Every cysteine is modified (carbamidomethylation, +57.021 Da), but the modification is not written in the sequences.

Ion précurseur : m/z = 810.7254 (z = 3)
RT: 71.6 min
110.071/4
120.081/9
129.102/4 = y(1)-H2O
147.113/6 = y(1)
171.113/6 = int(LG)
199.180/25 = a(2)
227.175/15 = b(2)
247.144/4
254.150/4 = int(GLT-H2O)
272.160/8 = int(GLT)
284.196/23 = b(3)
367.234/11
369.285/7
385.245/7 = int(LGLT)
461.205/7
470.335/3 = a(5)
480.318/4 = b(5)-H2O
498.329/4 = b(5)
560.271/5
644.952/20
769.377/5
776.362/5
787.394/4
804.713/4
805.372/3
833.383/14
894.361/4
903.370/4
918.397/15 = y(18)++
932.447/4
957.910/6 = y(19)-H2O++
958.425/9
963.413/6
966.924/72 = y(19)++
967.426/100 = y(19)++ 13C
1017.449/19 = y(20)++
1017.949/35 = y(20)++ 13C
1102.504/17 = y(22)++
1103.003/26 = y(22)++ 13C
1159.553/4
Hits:
- LLGLTPPEGGAGDRSEEEASSTEK (0.90)
Chemical formula: C100H164N28O42
Intensity explained: 75%
Backbone bonds with an ion: 6 of 23
Taxon: Homo sapiens
Observed mass: 2429.154 Da
Residues whose order the peaks leave open: P7-E23

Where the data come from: The sample originates from Homo sapiens. Recorded for this sample: method: Q Exactive, LC-MS/MS. Protease used: trypsin. The technique used to fragment the peptides was HCD.